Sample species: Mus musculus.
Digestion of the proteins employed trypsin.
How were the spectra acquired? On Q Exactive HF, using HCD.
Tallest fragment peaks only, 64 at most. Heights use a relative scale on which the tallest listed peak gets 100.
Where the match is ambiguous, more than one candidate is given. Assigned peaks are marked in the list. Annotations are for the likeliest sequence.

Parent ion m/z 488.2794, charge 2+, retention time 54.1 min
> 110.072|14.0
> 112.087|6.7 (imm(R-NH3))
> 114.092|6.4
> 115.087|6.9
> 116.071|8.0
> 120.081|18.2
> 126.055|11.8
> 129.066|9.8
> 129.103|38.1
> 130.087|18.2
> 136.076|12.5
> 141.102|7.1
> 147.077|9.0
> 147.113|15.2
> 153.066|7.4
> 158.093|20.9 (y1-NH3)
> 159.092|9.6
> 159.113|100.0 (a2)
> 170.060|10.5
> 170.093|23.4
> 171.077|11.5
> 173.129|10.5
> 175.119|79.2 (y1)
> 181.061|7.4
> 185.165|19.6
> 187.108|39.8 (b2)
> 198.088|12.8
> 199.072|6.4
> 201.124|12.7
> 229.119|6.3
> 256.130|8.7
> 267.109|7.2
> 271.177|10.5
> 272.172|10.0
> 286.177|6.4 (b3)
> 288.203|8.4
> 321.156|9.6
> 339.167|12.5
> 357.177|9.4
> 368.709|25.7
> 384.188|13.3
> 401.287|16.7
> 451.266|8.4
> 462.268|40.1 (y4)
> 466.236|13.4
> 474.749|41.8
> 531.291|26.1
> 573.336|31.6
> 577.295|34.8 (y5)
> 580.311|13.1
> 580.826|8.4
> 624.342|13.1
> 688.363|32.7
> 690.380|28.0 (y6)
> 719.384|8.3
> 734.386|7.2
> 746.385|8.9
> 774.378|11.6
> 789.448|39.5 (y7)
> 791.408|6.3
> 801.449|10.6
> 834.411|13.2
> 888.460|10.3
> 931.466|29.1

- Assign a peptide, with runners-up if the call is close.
  1) SVVIDSLSR 0.95